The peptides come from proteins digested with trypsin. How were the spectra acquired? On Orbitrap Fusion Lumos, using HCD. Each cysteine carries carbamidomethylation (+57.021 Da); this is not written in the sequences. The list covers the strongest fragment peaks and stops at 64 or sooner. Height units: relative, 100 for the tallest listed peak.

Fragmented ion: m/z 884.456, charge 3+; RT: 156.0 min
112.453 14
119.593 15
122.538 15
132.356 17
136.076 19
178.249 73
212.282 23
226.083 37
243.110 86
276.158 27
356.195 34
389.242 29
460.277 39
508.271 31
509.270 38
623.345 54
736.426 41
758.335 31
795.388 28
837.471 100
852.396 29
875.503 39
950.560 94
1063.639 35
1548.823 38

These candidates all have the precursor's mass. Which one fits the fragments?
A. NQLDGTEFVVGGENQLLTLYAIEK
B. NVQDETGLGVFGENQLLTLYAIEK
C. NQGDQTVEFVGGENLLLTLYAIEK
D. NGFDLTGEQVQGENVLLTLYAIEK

A fits best. b and y ions that find a matching peak: 12 for A, 8 for B, 9 for C and 8 for D.

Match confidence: firm
What each peak is:
y(7): 837.471
y(8): 950.560
b(2): 243.110
y(5): 623.345
y(6): 736.426
y(4): 460.277
y(14): 1548.823
b(2)-NH3: 226.083
y(9): 1063.639
b(3): 356.195
b(7): 758.335
y(3): 389.242
y(2): 276.158
immonium Y: 136.076